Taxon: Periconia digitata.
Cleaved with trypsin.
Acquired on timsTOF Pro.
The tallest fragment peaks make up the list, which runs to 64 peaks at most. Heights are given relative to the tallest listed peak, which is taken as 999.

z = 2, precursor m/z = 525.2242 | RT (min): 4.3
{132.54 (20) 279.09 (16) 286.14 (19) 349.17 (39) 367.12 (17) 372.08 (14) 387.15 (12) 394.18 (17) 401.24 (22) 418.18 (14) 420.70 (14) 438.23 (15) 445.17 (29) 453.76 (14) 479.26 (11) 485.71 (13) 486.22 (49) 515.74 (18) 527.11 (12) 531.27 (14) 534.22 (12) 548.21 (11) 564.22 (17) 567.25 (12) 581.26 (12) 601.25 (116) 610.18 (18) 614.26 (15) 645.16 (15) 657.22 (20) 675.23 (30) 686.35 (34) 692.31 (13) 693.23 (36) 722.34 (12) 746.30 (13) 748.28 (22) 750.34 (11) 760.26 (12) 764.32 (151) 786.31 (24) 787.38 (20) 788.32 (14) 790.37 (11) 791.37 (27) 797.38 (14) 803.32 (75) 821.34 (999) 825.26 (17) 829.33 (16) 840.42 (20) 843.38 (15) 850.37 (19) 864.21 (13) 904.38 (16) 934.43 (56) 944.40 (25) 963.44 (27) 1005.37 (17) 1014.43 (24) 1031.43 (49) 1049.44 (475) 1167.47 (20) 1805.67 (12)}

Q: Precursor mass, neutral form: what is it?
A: A neutral mass of 1048.434 Da follows from (m/z − 1.00728) × 2.

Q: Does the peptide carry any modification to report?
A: No.

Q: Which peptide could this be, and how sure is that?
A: DIGYDHSDK
Est. probability: 99%

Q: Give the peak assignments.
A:
b3: 286.14
y3: 349.17
y4: 486.22
b5: 564.22
y5: 601.25
y6-18: 746.30
y6: 764.32
b7: 788.32
y7-18: 803.32
y7: 821.34
y8: 934.43
p: 1049.44

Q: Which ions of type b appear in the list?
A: b3, b5 and b7.

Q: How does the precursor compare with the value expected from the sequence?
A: Computed m/z 525.2304, giving -11.7 ppm error.